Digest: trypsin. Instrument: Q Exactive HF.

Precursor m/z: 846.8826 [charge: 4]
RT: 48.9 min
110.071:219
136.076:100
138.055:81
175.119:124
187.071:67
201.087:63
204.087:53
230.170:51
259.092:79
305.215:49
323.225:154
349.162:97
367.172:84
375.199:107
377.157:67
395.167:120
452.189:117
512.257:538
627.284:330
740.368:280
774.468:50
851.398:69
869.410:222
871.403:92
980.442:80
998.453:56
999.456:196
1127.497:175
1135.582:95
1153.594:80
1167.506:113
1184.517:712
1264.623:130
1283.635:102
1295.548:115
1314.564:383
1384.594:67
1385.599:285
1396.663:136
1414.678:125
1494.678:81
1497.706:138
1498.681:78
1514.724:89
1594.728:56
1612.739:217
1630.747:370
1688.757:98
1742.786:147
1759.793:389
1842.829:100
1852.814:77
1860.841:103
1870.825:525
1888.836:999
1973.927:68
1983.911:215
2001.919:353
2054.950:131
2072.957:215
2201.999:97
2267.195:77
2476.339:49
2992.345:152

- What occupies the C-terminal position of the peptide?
  Arginine, i.e. R.

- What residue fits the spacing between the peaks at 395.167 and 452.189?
  The interval measures 57.022 and matches glycine (G), residue mass 57.021.

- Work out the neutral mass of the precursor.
  3383.501 Da = 4 × (m/z − 1.00728).

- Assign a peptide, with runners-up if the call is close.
    EAGHGPGK[+304.2071]DEMTDEELAEGEEEIDHAER (99%)

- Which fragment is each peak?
  y1 (175.119) | y3 (375.199) | y4 (512.257) | y5 (627.284) | y6 (740.368) | y7 (869.410) | y8 (998.453) | y9 (1127.497) | y10 (1184.517) | y12 (1384.594) | b2 (201.087) | b4 (395.167) | b5 (452.189) | b9 (1153.594) | b12 (1514.724) | y7-H2O (851.398) | y8-H2O (980.442) | y11-H2O (1295.548) | b4-H2O (377.157) | b9-H2O (1135.582) | b10-H2O (1264.623) | b22-NH3²⁺ (1314.564) | a4 (367.172) | internal EG (187.071) | internal EE (259.092) | internal GHGP (349.162) | immonium H (110.071) | cleaved tag (305.215)

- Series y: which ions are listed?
  y1, y3, y4, y5, y6, y7, y8, y9, y10 and y12.

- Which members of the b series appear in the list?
  b2, b4, b5, b9 and b12.

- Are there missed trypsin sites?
  1 left uncut: after K8.

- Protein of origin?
  Plasma membrane calcium-transporting ATPase 3 (Atp2b3, Q64568), residues 1068 to 1095.